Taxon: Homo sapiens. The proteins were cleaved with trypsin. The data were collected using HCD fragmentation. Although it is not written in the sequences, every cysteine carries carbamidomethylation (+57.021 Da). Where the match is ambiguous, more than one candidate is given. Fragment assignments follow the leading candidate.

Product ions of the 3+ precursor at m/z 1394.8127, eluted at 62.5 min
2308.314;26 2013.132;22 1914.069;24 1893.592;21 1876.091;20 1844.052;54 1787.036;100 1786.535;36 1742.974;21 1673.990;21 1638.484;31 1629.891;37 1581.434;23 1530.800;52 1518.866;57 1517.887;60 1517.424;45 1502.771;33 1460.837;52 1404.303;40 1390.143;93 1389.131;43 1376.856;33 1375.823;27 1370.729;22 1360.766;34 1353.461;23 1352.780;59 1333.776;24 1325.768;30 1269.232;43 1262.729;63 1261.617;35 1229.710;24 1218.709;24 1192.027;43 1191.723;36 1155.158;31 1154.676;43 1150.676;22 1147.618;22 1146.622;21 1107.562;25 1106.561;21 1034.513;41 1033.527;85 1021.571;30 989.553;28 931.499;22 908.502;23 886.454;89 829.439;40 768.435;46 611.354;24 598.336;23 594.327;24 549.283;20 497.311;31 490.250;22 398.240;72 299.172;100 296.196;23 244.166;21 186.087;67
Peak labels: y13 at 1530.800, y14 at 1629.891, y15 at 1742.974, y25^2 at 1360.766, y26^2 at 1404.303, y27^2 at 1460.837, y29^2 at 1581.434, y33^2 at 1786.535, b2 at 186.087, b3 at 299.172, b4 at 398.240, b5 at 497.311, b6 at 611.354, b10 at 1021.571, b12 at 1262.729, b13 at 1375.823, b18 at 1876.091, b6-NH3 at 594.327, precursor-NH3^3 at 1389.131, internal PVV at 296.196, y33^2 M+1 at 1787.036
Top candidate: GQLVVNPEALKILSAITQPVVVVAIVGLYRTGKSYLMNK (confidence 90%)
Modifications: none; Formula: C192H325N49O52S; Monoisotopic mass: 4181.4014 Da; Precursor error: +3.6 ppm; Protein match: Guanylate-binding protein 2 (GBP2, P32456); Location: 19-57; Precursor neutral mass: 4181.416 Da